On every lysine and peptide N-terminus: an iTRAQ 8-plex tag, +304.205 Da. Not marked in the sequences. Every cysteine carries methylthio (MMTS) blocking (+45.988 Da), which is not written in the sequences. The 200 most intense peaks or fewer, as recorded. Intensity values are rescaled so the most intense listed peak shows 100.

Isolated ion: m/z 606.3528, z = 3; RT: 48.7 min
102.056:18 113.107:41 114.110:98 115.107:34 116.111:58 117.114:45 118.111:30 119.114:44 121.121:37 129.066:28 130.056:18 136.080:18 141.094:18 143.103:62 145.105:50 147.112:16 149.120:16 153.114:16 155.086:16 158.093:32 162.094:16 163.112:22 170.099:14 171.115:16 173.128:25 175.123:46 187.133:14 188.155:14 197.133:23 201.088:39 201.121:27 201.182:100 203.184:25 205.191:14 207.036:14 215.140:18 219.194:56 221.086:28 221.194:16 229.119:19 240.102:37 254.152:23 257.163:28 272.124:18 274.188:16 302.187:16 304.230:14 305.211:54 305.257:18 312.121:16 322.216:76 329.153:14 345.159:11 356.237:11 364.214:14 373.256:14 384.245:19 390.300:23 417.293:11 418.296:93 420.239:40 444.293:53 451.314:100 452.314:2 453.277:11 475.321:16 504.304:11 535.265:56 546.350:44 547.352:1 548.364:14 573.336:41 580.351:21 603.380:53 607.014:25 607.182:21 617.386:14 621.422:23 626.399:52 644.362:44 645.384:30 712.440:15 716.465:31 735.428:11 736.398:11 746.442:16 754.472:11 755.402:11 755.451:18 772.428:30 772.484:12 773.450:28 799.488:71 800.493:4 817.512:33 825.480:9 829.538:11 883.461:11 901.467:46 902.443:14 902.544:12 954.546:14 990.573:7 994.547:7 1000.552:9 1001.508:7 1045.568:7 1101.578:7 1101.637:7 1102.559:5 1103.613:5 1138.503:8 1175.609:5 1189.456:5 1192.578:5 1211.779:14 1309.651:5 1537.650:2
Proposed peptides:
- IQGLTVEQAEAVVR (99%)
Mods: only the fixed ones | Theoretical neutral mass: 1816.0361 Da | Precursor mass error: +0.2 ppm | Intensity explained: 40% | Cleavages seen: 12 of 13 | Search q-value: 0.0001 | Observed mass: 1816.037 Da
What each peak is:
102.06 → imm E
113.11 → reporter
114.11 → reporter
115.11 → reporter
116.11 → reporter
117.11 → reporter
118.11 → reporter
119.11 → reporter
121.12 → reporter
158.09 → y1-NH3
187.13 → y3++
257.16 → y2-NH3
272.12 → internal-AEA
274.19 → y2
305.21 → cleaved tag
373.26 → y3
390.30 → a1
418.30 → b1
444.29 → y4
546.35 → b2
547.35 → b2 M+1
573.34 → y5
603.38 → b3
644.36 → y6
716.47 → b4
755.40 → y7-NH3
772.43 → y7
799.49 → b5-H2O
800.49 → b5-H2O M+1
817.51 → b5
883.46 → y8-H2O
901.47 → y8
1000.55 → y9
1101.58 → y10

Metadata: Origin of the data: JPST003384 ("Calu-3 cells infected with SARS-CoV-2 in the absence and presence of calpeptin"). Sample origin: Homo sapiens. The sample: strain: Calu-3; material: cells. The digest was prepared with trypsin. The mass spectrometer was TripleTOF 5600.